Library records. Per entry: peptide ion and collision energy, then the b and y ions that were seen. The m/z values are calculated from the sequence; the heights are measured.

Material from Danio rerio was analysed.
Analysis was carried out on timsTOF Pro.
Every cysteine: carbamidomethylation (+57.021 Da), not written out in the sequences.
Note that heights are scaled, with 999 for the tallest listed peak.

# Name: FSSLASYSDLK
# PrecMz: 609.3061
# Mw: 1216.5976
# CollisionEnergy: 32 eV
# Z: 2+
MZ;Intensity;label
235.11;385;b2
260.20;330;y2
322.14;268;b3
375.22;795;y3
435.22;275;b4
462.26;999;y4
506.26;71;b5
593.29;212;b6
625.32;433;y5
712.35;346;y6
756.36;322;b7
783.39;920;y7
896.47;189;y8
983.50;205;y9
1070.54;236;y10

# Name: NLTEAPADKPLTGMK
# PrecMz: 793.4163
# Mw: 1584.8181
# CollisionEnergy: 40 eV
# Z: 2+
MZ;Intensity;label
228.13;491;b2
278.15;475;y2
329.18;917;b3
335.17;917;y3
436.22;221;y4
458.22;999;b4
529.26;540;b5
549.31;180;y5
626.31;311;b6
646.36;647;y6
697.35;246;b7
774.45;147;y7
812.38;147;b8
889.48;164;y8
960.52;164;y9
1057.57;410;y10
1128.61;221;y11
1257.65;279;y12
1358.70;287;y13

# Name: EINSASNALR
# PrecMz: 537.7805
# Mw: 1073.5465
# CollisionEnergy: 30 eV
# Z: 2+
MZ;Intensity;label
243.13;326;b2
288.20;299;y2
357.18;185;b3
359.24;198;y3
444.21;394;b4
473.28;266;y4
515.25;161;b5
560.32;787;y5
602.28;135;b6
631.35;999;y6
718.38;481;y7
832.43;320;y8
945.51;37;y9

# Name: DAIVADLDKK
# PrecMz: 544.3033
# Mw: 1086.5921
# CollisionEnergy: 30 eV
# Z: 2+
MZ;Intensity;label
275.21;515;y2
300.16;288;b3
390.23;893;y3
399.22;333;b4
470.26;363;b5
503.32;530;y4
585.29;848;b6
618.35;696;y5
689.38;999;y6
698.37;333;b7
788.45;681;y7
901.54;833;y8

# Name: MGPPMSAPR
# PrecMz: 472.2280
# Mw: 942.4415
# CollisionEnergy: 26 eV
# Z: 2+
MZ;Intensity;label
272.17;22;y2
286.12;89;b3
343.21;65;y3
383.17;54;b4
430.24;160;y4
514.22;33;b5
561.28;136;y5
601.25;12;b6
658.33;999;y6
755.39;119;y7
769.34;52;b8
812.41;68;y8

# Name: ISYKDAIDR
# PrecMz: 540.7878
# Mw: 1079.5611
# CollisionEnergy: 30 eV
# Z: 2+
MZ;Intensity;label
290.15;208;y2
403.23;190;y3
474.27;566;y4
589.29;999;y5
607.31;56;b5
678.35;99;b6
717.39;424;y6
791.43;91;b7
880.45;195;y7
967.48;160;y8

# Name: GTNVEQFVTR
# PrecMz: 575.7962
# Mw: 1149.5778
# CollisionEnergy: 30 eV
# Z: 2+
MZ;Intensity;label
273.12;161;b3
276.17;189;y2
372.19;177;b4
375.24;389;y3
501.23;142;b5
522.30;397;y4
629.29;75;b6
650.36;433;y5
776.36;157;b7
779.40;999;y6
878.47;173;y7
992.52;201;y8

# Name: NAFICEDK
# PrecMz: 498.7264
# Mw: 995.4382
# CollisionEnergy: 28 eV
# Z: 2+
MZ;Intensity;label
262.14;179;y2
333.16;85;b3
391.18;94;y3
446.24;83;b4
551.21;999;y4
664.30;184;y5
811.37;169;y6
882.40;41;y7

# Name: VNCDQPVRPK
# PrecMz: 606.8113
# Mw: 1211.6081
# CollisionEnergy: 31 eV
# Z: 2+
MZ;Intensity;label
244.17;276;y2
374.15;659;b3
400.27;234;y3
489.18;244;b4
499.34;149;y4
596.39;999;y5
617.23;149;b5
714.29;255;b6
724.45;691;y6
839.47;978;y7
969.46;489;b8
999.50;414;y8
1113.55;223;y9

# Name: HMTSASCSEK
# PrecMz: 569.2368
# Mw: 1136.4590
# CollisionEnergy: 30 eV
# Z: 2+
MZ;Intensity;label
269.11;518;b2
276.16;999;y2
363.19;888;y3
370.15;537;b3
457.19;574;b4
523.22;684;y4
528.22;611;b5
610.25;647;y5
615.26;481;b6
681.29;814;y6
768.32;721;y7
775.29;592;b7
862.32;481;b8
869.37;962;y8
991.36;518;b9
1000.41;870;y9